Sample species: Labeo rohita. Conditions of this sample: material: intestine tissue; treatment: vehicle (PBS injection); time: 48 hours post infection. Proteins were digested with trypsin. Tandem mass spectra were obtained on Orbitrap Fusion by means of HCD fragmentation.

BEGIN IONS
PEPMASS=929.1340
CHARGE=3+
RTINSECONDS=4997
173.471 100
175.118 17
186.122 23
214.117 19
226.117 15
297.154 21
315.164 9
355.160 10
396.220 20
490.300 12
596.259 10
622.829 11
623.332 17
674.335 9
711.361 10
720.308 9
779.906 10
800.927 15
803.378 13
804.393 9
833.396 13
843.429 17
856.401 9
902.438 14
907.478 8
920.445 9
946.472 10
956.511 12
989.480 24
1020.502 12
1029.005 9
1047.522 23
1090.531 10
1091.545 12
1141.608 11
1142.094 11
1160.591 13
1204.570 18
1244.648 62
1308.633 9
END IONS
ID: NVTVVDTPGLLNTDAANTSVEQELER
Reliability: 90%
Mods: none; Elemental formula: C116H193N33O46; Mass error: +0.9 ppm; Explained intensity: 34%; Bonds covered: 10 of 25; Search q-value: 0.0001; Protein match: GTPase IMAP family member 8 (H4Q32_005035, A0ABQ8MZR5); Species: Labeo rohita; Observed mass: 2784.380 Da; Order not fixed by the main ion series: N1-V2, V4-T7, P8-A16, Q22-E25
Explained peaks: y1+ 175.118, a2+ 186.122, b2+ 214.117, b3-H2O+ 297.154, b3+ 315.164, b4-H2O+ 396.220, y5+ 674.335, b7-H2O+ 711.361, y6+ 803.378, y7+ 902.438, y8+ 989.480, y19-NH3++ 1020.502, y19++ 1029.005, y9+ 1090.531, y10+ 1204.570